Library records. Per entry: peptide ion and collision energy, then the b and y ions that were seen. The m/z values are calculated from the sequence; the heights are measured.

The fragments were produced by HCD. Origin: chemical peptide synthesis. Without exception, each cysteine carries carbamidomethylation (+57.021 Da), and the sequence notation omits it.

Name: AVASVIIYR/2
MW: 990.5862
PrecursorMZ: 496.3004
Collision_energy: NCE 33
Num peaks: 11
171.11 410 b2
175.12 90 y1
242.15 70 b3
329.18 40 b4
338.18 60 y2
451.27 150 y3
564.35 400 y4
663.42 180 y5
750.45 410 y6
821.49 999 y7
920.56 10 y8

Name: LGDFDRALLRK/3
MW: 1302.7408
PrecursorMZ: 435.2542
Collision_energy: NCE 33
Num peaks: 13
147.11 160 y1
171.11 50 b2
286.14 20 b3
378.76 110 y6(2+)
416.30 40 y3
436.28 30 y7(2+)
509.81 300 y8(2+)
529.38 30 y4
567.32 180 y9(2+)
595.84 999 y10(2+)
600.42 50 y5
775.37 30 b7
888.46 30 b8

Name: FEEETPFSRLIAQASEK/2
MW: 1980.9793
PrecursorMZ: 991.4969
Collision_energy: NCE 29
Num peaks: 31
147.11 400 y1
276.16 310 y2
277.12 460 b2
363.19 629 y3
406.16 270 b3
434.22 689 y4
535.20 170 b4
562.28 290 y5
618.80 90 b10(2+)
633.32 729 y6
636.25 200 b5
673.88 320 y12(2+)
724.40 539 y13(2+)
746.40 110 y7
774.89 110 b13(2+)
788.92 260 y14(2+)
810.41 110 b14(2+)
853.44 749 y15(2+)
917.96 140 y16(2+)
918.44 240 b16(2+)
1123.51 110 b9
1236.59 240 b10
1346.74 999 y12
1349.67 679 b11
1420.71 490 b12
1447.79 120 y13
1548.77 360 b13
1576.83 130 y14
1619.81 350 b14
1706.84 270 b15
1835.88 160 b16

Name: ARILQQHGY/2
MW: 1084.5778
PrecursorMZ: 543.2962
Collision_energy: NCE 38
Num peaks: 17
182.08 80 y1
228.15 110 b2
239.10 80 y2
291.69 120 b5(2+)
341.23 70 b3
355.72 20 b6(2+)
376.16 320 y3
424.25 170 b7(2+)
452.76 200 b8(2+)
454.31 240 b4
504.22 20 y4
582.37 559 b5
632.28 20 y5
710.43 999 b6
745.36 30 y6
847.49 50 b7
858.45 20 y7

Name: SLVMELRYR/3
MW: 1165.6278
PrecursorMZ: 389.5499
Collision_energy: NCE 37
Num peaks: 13
175.12 360 y1
201.12 240 b2
247.65 20 y3(2+)
304.19 579 y4(2+)
338.18 190 y2
368.71 80 y5(2+)
434.23 659 y6(2+)
483.76 999 y7(2+)
494.28 30 y3
540.31 50 y8(2+)
607.37 60 y4
736.41 90 y5
867.45 80 y6

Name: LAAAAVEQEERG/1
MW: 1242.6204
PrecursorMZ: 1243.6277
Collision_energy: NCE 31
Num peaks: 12
232.14 659 y2
256.17 90 b3
327.20 230 b4
361.18 789 y3
398.24 390 b5
490.23 140 y4
497.31 290 b6
618.28 999 y5
754.41 120 b8
883.45 160 b9
917.43 110 y8
1168.60 330 b11

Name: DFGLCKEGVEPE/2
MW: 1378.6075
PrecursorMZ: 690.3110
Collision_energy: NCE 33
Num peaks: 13
148.06 60 y1
245.11 999 y2
263.10 90 b2
320.12 180 b3
433.21 40 b4
593.24 20 b5
787.38 20 y7
850.38 20 b7
907.40 30 b8
947.41 20 y8
1006.47 20 b9
1117.52 20 y10
1135.51 30 b10

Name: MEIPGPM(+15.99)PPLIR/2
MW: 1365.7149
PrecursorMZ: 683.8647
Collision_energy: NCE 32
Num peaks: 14
175.12 40 y1
261.09 410 b2
374.17 30 b3
420.24 180 y7(2+)
448.75 80 y8(2+)
497.28 999 y9(2+)
498.34 20 y4
553.82 60 y10(2+)
595.39 280 y5
742.43 20 y6
839.48 40 y7
896.50 80 y8
993.55 330 y9
1106.64 10 y10